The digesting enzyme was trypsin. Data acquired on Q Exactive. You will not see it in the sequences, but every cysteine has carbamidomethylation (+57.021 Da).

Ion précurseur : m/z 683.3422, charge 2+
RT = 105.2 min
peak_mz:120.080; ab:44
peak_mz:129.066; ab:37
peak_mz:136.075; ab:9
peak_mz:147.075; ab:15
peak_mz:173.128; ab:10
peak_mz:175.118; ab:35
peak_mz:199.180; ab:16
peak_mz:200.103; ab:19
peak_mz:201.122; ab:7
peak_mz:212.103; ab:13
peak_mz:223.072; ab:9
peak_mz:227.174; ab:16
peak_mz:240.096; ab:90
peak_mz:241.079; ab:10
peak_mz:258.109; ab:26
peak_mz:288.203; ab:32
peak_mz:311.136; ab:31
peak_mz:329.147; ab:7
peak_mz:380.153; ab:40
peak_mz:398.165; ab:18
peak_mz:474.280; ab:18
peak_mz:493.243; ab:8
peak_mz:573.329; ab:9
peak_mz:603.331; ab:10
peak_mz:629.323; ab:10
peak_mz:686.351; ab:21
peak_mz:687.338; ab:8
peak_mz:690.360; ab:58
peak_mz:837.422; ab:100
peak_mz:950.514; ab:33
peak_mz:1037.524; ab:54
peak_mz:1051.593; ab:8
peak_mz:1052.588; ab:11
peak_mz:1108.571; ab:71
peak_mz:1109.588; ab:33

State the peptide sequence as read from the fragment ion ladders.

The precursor at m/z 683.3422, charge 2+, has a neutral mass of 1364.670 Da.

y series, read from the C-terminus, beginning at water plus a proton (19.018):
y1 175.118: +156.100 = R
y2 288.203: +113.085 = L/I
y3 474.280: +186.077 = W
y4 603.331: +129.051 = E
y5 690.360: +87.029 = S
y6 837.422: +147.062 = F
y7 950.514: +113.092 = L/I
y9 1108.571: +158.057 = possibly A + S, or G + T
Delta (MH+ - last y): 257.11 = possibly A + W, or E + Q

b ions read from the N-terminal end; the starting point is a proton (1.007):
b2 258.109: +257.102 = possibly A + W, or C(+57.02) + P, or E + Q
b3 329.147: +71.038 = A

Across the two ladders, b 329.147 to the complement of y 950.514: 87.02 = S

These steps get as far as {257.102}ASLFSEWLR, leaving the gaps open. L is written for L/I.

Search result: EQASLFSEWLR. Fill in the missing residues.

257.102 = EQ (calculated 257.101)
Calculated mass 1364.672 Da; observed 1364.670 Da.

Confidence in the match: firm
Ions assigned: imm. F (120.080), internal SL-CO (173.128), y1 (175.118), internal QA (200.103), internal SL (201.122), b2-H2O (240.096), b2-NH3 (241.079), b2 (258.109), y2 (288.203), b3-H2O (311.136), b3 (329.147), b4-H2O (398.165), y3 (474.280), y4 (603.331), y5 (690.360), y6 (837.422), y7 (950.514), y8 (1037.524), y9 (1108.571)